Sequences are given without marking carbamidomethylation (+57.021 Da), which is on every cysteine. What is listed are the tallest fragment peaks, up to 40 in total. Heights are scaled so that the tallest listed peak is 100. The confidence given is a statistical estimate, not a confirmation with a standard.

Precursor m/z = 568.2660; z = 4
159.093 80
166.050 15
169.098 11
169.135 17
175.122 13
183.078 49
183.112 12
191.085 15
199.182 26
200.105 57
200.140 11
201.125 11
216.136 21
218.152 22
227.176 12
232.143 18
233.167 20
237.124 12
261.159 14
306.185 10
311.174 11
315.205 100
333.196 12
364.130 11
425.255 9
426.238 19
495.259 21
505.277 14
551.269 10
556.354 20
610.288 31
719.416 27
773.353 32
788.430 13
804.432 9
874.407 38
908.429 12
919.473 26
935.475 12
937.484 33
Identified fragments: y2 = 218.152; y4 = 495.259; y5 = 610.288; y6 = 773.353; y7 = 874.407; b2 = 216.136; y2-H2O = 200.140; y2-NH3 = 201.125; b4-H2O = 426.238; W immonium = 159.093
Plausible peptides: {"SKLDGDKDSYWTTYDYNAK": "90%"}
Modifications: none
Formula: C101H144N24O36
Calculated mass: 2269.0175 Da
Precursor mass error: +7.6 ppm
Bond coverage: 6 of 18
Source protein: Peroxisomal multifunctional enzyme type 2 (101745499, A0A8R2AN00)
Residues: 305-323
Taxon: Bombyx mori
Measured neutral mass: 2269.035 Da

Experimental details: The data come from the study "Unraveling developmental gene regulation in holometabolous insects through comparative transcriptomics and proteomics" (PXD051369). The sample comes from Bombyx mori. Conditions of this sample: material: whole animal; time: egg, freshly laid (white); stage: egg. The proteins were cleaved with trypsin. The measurements used Orbitrap Exploris 480 as the mass spectrometer and HCD for fragmentation.